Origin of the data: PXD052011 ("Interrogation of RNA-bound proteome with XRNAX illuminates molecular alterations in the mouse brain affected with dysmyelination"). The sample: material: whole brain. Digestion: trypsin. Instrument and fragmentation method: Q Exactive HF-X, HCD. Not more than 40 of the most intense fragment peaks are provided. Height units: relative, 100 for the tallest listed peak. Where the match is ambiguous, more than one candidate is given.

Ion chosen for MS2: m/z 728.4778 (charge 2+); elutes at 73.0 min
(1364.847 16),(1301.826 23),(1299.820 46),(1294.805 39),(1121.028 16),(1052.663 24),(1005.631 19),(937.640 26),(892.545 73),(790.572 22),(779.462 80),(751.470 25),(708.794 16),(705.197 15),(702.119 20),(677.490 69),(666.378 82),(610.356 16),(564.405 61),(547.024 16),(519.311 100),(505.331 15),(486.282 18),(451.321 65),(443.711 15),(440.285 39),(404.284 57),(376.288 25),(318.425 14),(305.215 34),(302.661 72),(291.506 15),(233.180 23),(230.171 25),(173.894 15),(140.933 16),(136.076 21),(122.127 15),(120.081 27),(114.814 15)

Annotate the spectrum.
- 451.321: y1
- 564.405: y2
- 677.490: y3
- 790.572: y4
- 937.640: y5
- 1052.663: y6
- 404.284: b1
- 519.311: b2
- 666.378: b3
- 779.462: b4
- 892.545: b5
- 1005.631: b6
- 376.288: a1
- 751.470: a4
- 120.081: immonium F
- 305.215: whole tag

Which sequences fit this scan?
[+304.2071]-VDFILLK[+304.2071]
Certainty: 99%
Other contenders: none

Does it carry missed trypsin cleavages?
There are none.

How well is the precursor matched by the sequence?
Calc. m/z 728.4752, error +3.6 ppm.

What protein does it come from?
Tenascin-R (Tnr, Q8BYI9), residues 531 to 537; the same sequence is also encoded elsewhere (other genes: 1).

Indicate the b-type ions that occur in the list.
b1, b2, b3, b4, b5 and b6.